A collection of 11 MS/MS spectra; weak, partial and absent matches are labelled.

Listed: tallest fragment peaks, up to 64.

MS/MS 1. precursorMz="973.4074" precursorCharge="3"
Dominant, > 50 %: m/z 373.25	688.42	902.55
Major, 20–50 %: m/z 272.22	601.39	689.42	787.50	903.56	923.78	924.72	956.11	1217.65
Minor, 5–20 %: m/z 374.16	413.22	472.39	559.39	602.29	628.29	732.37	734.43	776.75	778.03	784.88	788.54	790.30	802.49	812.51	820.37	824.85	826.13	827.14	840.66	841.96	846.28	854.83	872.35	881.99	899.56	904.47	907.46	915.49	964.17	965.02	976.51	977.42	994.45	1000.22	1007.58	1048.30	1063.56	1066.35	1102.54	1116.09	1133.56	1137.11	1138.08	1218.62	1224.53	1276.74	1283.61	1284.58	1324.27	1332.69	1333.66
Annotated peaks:
- y(2) +PR, 272.22
- y(3) +T, 373.25
- y(4) +V, 472.39
- y(5) +E, 601.39
- y(6) +S, 688.42
- y(7) +V, 787.50
- y(8) +D, 902.55
- y(10) +EA, 1102.54
- y(11) +D, 1217.65
- y(12) +D, 1332.69
- y(22)^2+, 1137.11
- b(6), 559.39
- b(9) +SSS, 820.37
- b(10) +S, 907.46
- b(11) +S, 994.45
- b(14) +SSD, 1283.61
- b(22)^2+, 1066.35
- b(23)^2+ +V, 1116.09
- b(27)^2+, 1324.27
- b(11)-H2O, 976.51
- b(12)-H2O, 1063.56
- b(17)-H2O^2+, 784.88
- y(3) isotope, 374.16
- y(5) isotope, 602.29
- y(6) isotope, 689.42
- y(7) isotope, 788.54
- y(8) isotope, 903.56
- y(11) isotope, 1218.62
Candidate peptides:
1) VTSPSSSSSSSSSDSESDDEADVSEVTPR, 99%
Error: -2.2 ppm

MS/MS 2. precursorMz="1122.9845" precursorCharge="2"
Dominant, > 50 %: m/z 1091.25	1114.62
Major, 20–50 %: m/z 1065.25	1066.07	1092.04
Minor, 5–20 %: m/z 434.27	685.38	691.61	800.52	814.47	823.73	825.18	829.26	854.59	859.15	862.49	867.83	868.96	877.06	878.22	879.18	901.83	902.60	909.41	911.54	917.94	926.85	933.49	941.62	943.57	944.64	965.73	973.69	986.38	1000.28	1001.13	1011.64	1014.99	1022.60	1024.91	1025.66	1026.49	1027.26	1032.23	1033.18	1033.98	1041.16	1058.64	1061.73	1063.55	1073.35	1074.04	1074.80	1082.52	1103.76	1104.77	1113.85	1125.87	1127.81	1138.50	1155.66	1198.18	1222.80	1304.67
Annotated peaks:
- y(3) +TWK, 434.27
- y(5) +QE, 691.61
- y(6) +Y, 854.59
- y(8) +GD, 1026.49
- y(9) +E, 1155.66
- y(14)^2+, 909.41
- y(15)^2+ +Q, 973.69
- b(6), 685.38
- b(7) +E, 814.47
- b(8) +E, 943.57
- y(9)-NH3, 1138.50
- b(9)-NH3, 1073.35
- parent-H2O^2+, 1113.85
- b(8) isotope, 944.64
Candidate peptides:
1) DALQKEEEM(+15.99)EGDYQETWK, 99%
Error: +0.7 ppm

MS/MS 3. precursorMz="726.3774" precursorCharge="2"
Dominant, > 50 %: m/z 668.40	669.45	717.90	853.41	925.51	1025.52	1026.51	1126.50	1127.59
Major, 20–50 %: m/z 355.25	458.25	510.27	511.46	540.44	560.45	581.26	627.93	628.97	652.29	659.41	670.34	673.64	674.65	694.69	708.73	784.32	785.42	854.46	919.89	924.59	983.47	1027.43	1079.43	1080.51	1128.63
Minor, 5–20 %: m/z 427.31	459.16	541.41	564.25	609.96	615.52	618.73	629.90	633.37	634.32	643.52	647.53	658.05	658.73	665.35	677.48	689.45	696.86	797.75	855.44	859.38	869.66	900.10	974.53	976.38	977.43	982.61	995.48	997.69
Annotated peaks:
- y(4), 458.25
- y(6) +PL, 668.40
- y(8) +GQ, 853.41
- y(9) +A, 924.59
- y(10) +T, 1025.52
- y(11) +T, 1126.50
- b(8), 784.32
- b(5)-H2O, 510.27
- b(6)-H2O, 581.26
- b(4) or y(8)^2+, 427.31
- y(4) isotope, 459.16
Candidate peptides:
1) DPITTAGQPLPGER, 90%
Error: -0.9 ppm

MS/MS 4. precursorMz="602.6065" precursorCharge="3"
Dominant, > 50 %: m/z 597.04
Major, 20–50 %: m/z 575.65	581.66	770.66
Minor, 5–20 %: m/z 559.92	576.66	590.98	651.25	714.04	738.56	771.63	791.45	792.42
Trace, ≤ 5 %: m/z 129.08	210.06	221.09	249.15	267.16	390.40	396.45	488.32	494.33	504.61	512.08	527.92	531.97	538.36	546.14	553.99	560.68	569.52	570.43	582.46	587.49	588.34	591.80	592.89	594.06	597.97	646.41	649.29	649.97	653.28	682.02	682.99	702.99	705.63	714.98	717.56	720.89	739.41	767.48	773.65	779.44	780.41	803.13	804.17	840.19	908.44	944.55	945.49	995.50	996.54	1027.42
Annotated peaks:
- y(5), 651.25
- y(6) +K, 779.44
- y(9)^2+ +ELE, 575.65
- y(11)^2+ +EM(+15.99), 714.04
- y(12)^2+ +L, 770.66
- y(13)^3+ +H, 559.92
- b(2) +EH, 267.16
- b(2)-H2O, 249.15
- parent-H2O^3+, 597.04
Candidate peptides:
1) EHLEM(+15.99)ELEKAEM(+15.99)ER, 98%
Error: +0.3 ppm

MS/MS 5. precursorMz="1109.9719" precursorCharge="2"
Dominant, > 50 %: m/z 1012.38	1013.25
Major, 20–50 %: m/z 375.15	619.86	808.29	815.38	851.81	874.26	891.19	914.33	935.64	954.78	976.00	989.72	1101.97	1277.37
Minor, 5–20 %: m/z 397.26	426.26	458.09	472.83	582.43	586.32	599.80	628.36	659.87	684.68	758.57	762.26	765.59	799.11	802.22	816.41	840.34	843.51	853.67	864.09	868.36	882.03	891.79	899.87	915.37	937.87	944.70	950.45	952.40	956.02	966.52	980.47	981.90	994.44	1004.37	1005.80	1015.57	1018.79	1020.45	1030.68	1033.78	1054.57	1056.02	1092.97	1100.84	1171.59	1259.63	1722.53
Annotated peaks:
- y(3) +EAR, 375.15
- y(6) +EEE, 762.26
- y(7) +E, 891.19
- y(8) +E, 1020.45
- y(10) +QE, 1277.37
- b(5), 628.36
- y(7)-NH3, 874.26
- a(8), 914.33
- parent-H2O^2+, 1100.84
Candidate peptides:
1) LQAWEADQQEEEEEEEAR, 90%
Error: -0.3 ppm

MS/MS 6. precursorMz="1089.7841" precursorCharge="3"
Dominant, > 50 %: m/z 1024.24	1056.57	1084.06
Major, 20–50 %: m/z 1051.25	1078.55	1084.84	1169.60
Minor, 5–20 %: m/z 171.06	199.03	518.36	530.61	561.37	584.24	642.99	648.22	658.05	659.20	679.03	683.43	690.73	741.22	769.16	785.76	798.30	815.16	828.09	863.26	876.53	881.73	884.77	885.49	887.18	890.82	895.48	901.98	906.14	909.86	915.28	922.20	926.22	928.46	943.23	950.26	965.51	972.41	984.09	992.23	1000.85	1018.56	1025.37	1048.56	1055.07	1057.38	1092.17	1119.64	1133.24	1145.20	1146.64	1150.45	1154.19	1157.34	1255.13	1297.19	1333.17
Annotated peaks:
- y(9), 972.41
- y(11) +SS, 1146.64
- y(16)^2+, 798.30
- y(23)^2+, 1133.24
- y(27)^3+, 895.48
- y(31)^3+, 1024.24
- y(32)^3+ +P, 1056.57
- b(2) +TP, 199.03
- b(6), 584.24
- y(18)-H2O^2+, 876.53
- b(9)-NH3, 915.28
- a(2), 171.06
- y(8) or y(18)^2+, 885.49
- parent-H2O^3+, 1084.06
Candidate peptides:
1) TPPSSNSC(+57.02)TASSSSFSSSGSSMSSSQNQHGSSK, 90%
Error: -0.6 ppm

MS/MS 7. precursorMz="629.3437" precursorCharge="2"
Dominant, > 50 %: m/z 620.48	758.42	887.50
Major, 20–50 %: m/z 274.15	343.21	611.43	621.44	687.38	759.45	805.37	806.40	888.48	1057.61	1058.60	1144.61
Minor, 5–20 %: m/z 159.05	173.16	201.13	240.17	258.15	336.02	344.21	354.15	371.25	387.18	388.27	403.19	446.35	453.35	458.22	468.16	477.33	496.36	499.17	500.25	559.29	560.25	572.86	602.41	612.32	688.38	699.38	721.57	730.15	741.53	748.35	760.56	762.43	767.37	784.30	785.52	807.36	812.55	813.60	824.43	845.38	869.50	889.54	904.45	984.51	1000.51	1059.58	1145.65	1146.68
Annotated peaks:
- y(5), 559.29
- y(7) +LS, 759.45
- y(8) +K, 887.50
- y(9) +I, 1000.51
- y(10) +G, 1057.61
- b(2) +EA, 201.13
- b(3) +G, 258.15
- b(4) +I, 371.25
- b(5) +K, 499.17
- b(7) +LS, 699.38
- y(7)-H2O, 741.53
- y(8)-H2O, 869.50
- b(3)-H2O, 240.17
- b(4)-NH3, 354.15
- a(2), 173.16
- a(4), 343.21
- parent-H2O^2+, 620.48
- y(5) isotope, 560.25
- y(7) isotope, 760.56
- y(8) isotope, 888.48
- y(10) isotope, 1058.60
Candidate peptides:
1) EAGIKLSNNPSK, 45%
2) EAGKILSNNPSK, 30%
3) none of these, 25%

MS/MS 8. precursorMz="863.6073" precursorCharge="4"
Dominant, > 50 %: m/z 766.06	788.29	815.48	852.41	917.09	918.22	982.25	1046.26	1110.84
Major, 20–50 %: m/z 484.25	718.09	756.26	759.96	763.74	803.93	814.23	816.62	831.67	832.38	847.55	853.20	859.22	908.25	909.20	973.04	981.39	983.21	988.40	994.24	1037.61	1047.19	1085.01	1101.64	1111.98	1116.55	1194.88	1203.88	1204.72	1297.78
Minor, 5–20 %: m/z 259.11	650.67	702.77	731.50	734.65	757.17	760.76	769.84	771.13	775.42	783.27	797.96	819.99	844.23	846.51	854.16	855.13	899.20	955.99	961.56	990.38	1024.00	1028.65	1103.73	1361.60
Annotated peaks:
- y(4), 484.25
- y(6) +YA, 718.09
- y(7) +P, 815.48
- y(10) +ADD, 1116.55
- y(16)^2+, 852.41
- y(18)^2+ +EE, 981.39
- y(20)^2+ +EE, 1110.84
- b(9)-H2O, 899.20
- y(17)^2+ or b(9), 917.09
- b(10) or y(19)^2+, 1046.26
- b(23)^2+ or y(22)^2+, 1203.88
- parent-H2O^4+, 859.22
- y(7) isotope, 816.62
Candidate peptides:
1) AEQGSEEEGEGEEEEEEGGESKADDPYAHLSK, 90%
Error: +0.6 ppm

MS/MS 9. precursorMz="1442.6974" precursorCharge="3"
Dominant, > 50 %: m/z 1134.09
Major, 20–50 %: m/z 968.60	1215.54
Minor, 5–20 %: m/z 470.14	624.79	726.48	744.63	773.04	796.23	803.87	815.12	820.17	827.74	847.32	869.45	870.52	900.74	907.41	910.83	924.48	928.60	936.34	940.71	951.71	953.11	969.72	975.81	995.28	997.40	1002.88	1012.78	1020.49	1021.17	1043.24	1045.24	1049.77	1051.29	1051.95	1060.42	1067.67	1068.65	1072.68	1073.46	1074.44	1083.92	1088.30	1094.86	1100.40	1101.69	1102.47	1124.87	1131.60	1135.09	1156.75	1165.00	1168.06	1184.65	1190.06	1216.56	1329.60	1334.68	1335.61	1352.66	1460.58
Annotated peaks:
- y(10), 1072.68
- y(12) +DF, 1334.68
- y(17)^2+, 928.60
- y(19)^2+ +PS, 1020.49
- y(22)^2+ +YPE, 1215.54
- b(8), 869.45
- b(9) +V, 968.60
- b(10) +V, 1067.67
- b(13)-H2O, 1352.66
- b(8) isotope, 870.52
- b(9) isotope, 969.72
- b(10) isotope, 1068.65
Candidate peptides:
1) VLEPSETLVVSSETPTEVYPEPSTSTTMDFPESSAIEALR, 90%
Error: +0.7 ppm

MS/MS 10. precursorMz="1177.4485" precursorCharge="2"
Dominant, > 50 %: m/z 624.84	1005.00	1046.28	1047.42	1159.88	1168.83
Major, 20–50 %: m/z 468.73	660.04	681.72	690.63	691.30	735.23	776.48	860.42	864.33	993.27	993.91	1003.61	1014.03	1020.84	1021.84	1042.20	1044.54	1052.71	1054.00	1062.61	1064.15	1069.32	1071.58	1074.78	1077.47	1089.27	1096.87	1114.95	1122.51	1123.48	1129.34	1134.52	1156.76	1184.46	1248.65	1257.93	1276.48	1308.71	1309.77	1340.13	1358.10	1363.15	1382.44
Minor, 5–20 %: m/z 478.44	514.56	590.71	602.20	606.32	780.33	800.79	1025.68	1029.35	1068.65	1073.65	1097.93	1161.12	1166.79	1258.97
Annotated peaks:
- y(6), 606.32
- y(7) +E, 735.23
- y(8) +E, 864.33
- y(9) +E, 993.27
- y(10) +E, 1122.51
- y(12) +GE, 1308.71
- y(20)^2+, 1077.47
- b(6), 602.20
- b(8) +EE, 860.42
- b(10) +GE, 1046.28
- b(10)-NH3, 1029.35
- parent-H2O^2+, 1168.83
- b(10) isotope, 1047.42
- y(10) isotope, 1123.48
- y(12) isotope, 1309.77
Candidate peptides:
1) AEQGSEEEGEGEEEEEEGGESK, 90%
Error: -0.5 ppm

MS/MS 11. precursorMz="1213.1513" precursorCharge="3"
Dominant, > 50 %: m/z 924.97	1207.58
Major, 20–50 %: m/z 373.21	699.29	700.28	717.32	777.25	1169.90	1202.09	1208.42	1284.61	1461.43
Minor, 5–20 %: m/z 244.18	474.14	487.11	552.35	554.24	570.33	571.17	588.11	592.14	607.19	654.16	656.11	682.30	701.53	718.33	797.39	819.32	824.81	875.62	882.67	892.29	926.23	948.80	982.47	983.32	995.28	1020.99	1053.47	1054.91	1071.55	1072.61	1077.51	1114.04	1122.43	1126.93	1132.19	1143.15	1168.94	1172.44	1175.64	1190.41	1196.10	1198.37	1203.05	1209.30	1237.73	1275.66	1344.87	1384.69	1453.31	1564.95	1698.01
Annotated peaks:
- y(7), 777.25
- y(8) +D, 892.29
- y(10) +NA, 1077.51
- y(15)^2+, 819.32
- y(17)^2+ +PN, 924.97
- y(18)^2+ +D, 982.47
- y(28)^2+, 1461.43
- y(32)^2+, 1698.01
- b(3) +NEE, 373.21
- b(6) +NTE, 717.32
- b(10), 1071.55
- b(21)^2+, 1122.43
- b(5)-H2O, 570.33
- b(6)-H2O, 699.29
- b(7)-NH3, 797.39
- b(10)-H2O, 1053.47
- b(6) isotope, 718.33
Candidate peptides:
1) NEENTEPGAESSENADDPNKDTSENADGQSDENK, 90%
Error: -0.2 ppm

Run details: organism=Homo sapiens. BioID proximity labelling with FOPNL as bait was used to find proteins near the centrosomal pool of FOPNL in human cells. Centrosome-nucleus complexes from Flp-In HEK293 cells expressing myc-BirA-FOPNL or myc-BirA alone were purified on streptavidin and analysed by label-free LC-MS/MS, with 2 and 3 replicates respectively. Recorded for this sample: strain: HEK293 Flp-In T-REx; material: centrosome-nucleus complexes; extract: streptavidin pull-down (BioID). The protein sample was treated with trypsin for digestion. Instrument used: Orbitrap Fusion. Fragmentation used: CID. Fragment m/z values are accurate only to about 0.5.